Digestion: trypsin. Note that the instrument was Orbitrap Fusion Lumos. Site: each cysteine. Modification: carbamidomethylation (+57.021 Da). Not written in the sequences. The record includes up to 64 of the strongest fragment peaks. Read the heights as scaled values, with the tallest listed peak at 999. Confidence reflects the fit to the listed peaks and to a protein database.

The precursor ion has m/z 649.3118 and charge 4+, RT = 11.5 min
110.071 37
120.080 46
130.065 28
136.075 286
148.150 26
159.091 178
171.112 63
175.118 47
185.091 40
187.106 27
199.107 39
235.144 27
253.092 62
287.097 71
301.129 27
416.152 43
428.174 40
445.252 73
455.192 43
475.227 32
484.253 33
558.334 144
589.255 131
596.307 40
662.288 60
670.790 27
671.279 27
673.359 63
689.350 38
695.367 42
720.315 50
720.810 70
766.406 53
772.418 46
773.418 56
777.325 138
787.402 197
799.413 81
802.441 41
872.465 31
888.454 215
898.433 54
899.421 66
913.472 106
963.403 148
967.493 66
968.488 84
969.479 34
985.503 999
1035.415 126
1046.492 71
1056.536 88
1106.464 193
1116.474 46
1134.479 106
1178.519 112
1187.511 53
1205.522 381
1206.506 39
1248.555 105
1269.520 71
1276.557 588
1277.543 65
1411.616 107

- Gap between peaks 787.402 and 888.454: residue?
  The spacing of 101.052 matches threonine (T), whose residue mass is 101.048.

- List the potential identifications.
  DHYKDFGGDVAAYVAPTNDLNGVR
Match probability: 99%
Other contenders: none

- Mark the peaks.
  H immonium 110.071 | F immonium 120.080 | Y immonium 136.075 | VA internal 171.112 | y1 175.118 | PT internal 199.107 | b2 253.092 | HY internal 301.129 | b3 416.152 | PTND internal 428.174 | y4 445.252 | y9-H2O(2+) 484.253 | y5 558.334 | y6 673.359 | y13(2+) 695.367 | b13(2+) 720.315 | y7 787.402 | y8 888.454 | y9-H2O 967.493 | y19(2+) 968.488 | y9 985.503 | b9 1035.415 | y10 1056.536 | b10-H2O 1116.474 | b10 1134.479 | b11-H2O 1187.511 | b11 1205.522 | a12 1248.555 | b12 1276.557

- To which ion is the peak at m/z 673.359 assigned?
  m/z 673.359: y6, the last 6 residues (DLNGVR), charge 1+.

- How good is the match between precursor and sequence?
  The error is -0.6 ppm relative to the theoretical m/z of 649.3122.